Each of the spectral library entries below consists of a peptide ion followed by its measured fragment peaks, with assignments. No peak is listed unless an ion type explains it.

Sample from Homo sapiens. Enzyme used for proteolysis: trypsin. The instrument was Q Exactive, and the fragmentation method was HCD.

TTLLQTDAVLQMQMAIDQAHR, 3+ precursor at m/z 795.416
175.118 67 y1
185.094 76 b2-18
203.102 47 b2
298.181 100 b3-18
316.186 42 b3
387.188 28 internal TDAV
511.275 35 y4
626.307 34 y5
739.371 51 y6
762.363 38 y13-17^2+
810.406 72 y7
941.452 65 y8
1069.500 55 y9
1091.545 43 y19^2+
1105.540 39 b20^2+
1200.549 66 y10
1328.618 64 y11
1441.698 40 y12
How sure: very high

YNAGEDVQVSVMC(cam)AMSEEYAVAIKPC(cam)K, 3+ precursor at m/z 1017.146
228.136 17 internal VQ
261.092 20 b2-17
278.116 76 b2
349.151 16 b3
404.201 100 y3
405.214 15 internal YAVA
532.298 73 y4
645.374 18 y5
716.423 59 y6
749.306 15 b7
886.530 33 y8
944.432 24 y16^2+
959.418 17 b9-17
976.447 19 b9
1011.444 15 precursor-17^3+
1037.476 46 y18^2+
1049.561 32 y9
1087.009 28 y19^2+
1142.540 19 y20-17^2+
1178.626 27 y10
1307.648 23 y11
1386.615 21 y25^2+
1596.748 22 y14
1756.780 26 y15
How sure: very high